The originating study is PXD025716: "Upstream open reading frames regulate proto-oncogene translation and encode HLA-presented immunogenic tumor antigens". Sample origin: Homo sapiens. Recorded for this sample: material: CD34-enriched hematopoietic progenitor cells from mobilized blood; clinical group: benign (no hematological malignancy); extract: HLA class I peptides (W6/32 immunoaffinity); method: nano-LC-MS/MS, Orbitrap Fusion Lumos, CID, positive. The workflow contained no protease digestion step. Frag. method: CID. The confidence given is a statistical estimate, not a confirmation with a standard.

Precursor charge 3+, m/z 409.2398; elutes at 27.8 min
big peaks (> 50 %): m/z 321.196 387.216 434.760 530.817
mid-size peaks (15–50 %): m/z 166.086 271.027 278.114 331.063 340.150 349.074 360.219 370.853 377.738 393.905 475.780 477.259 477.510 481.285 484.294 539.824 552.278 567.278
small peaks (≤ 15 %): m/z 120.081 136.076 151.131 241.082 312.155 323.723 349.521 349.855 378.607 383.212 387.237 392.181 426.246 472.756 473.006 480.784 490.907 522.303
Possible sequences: {"LRKYIRTEF": "90%"}
Formula: C57H92N16O14
Backbone bonds with an ion: 2 of 8
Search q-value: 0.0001
Source protein: Nucleotide-binding oligomerization domain-containing protein 2 (NOD2, Q9HC29)
Location: 434-442
Measured neutral mass: 1224.698 Da
Residues whose order the peaks leave open: L1-I5, R6-E8
Matched peaks: 120.08 is F immonium | 136.08 is Y immonium | 166.09 is y1 | 522.30 is b8-NH3++ | 530.82 is b8++ | 552.28 is y4